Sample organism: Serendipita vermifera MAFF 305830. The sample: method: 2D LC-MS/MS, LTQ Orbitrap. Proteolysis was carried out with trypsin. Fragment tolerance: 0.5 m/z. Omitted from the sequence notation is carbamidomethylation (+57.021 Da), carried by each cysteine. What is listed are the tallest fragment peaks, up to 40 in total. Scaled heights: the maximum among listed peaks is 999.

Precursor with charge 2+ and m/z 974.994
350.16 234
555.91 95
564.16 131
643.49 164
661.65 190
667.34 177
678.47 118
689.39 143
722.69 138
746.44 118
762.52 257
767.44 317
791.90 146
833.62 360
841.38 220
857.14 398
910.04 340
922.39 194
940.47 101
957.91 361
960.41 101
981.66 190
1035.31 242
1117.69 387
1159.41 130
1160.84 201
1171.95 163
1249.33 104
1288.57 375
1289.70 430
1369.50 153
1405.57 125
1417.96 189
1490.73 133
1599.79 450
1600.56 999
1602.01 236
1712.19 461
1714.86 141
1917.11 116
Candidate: VHLPVDQ[+0.9840]GGVLATENQ[+0.9840]NR
Est. probability: 0.40
Next best: VHLPVDQ[+0.9840]GGVLATENQN[+0.9840]R - 0.30; VHLPVDQ[+0.9840]GGVLATEN[+0.9840]QNR - 0.15
The site of the modification is ambiguous.
Protein: chitin deacetylase (M408DRAFT_16846, A0A0C3B5V2)
Position in protein: 249-266
Precursor neutral mass: 1947.973 Da
Assigned peaks under the best match:
1599.79  y_15
857.14  y_16 2+
1288.57  y_12
833.62  y_7
762.52  y_6
350.16  b_3
661.65  b_6 or y_5
1417.96  b_14
643.49  b_6-H2O or y_5-H2O